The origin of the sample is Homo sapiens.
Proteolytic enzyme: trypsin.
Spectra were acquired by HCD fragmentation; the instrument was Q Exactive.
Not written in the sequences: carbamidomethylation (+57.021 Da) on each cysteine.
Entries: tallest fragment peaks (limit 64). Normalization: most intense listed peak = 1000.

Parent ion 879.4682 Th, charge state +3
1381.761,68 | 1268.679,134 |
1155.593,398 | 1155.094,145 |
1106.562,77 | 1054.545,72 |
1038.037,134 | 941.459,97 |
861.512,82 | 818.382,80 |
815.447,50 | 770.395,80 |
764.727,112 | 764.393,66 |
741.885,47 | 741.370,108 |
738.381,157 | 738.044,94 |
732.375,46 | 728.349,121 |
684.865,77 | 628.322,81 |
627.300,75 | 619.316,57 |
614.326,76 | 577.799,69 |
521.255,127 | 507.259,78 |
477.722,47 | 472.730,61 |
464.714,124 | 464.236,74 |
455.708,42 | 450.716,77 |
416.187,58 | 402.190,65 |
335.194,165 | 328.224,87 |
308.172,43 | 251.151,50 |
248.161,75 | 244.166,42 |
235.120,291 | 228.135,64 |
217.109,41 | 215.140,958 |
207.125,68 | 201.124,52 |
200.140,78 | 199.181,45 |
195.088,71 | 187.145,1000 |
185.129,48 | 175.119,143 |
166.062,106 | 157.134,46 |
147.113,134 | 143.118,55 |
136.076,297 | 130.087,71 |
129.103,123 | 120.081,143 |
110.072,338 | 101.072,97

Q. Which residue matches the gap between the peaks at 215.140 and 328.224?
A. The two peaks differ by 113.084; this matches leucine or isoleucine (L/I), residue mass 113.084.

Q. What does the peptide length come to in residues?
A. 24 residues in total.

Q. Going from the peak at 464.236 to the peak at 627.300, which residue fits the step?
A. Gap: 163.064 | Match: tyrosine (Y) | Residue mass: 163.063

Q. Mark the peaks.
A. y1+ at 147.113, y2+ at 248.161, y3+ at 335.194, y4+ at 464.236, y5+ at 627.300, y6+ at 728.349, y8+ at 941.459, y9+ at 1054.545, y10+ at 1155.593, y11+ at 1268.679, y12+ at 1381.761, y19++ at 1038.037, y20++ at 1106.562, y21++ at 1155.094, y21+++ at 770.395, b2+ at 215.140, b3+ at 328.224, b12++ at 628.322, b13++ at 684.865, y1-H2O+ at 129.103, y1-NH3+ at 130.087, b12-H2O++ at 619.316, a2+ at 187.145, HG internal at 195.088, LN-CO internal at 200.140, VT internal at 201.124, PH-CO internal at 207.125, LN internal at 228.135, PH internal at 235.120, HL internal at 251.151, GHL internal at 308.172, immonium H at 110.072, immonium F at 120.081, immonium Y at 136.076

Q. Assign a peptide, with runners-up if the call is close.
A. TILPHGASFHGHLLTLNVTYESTK (prob. 0.99)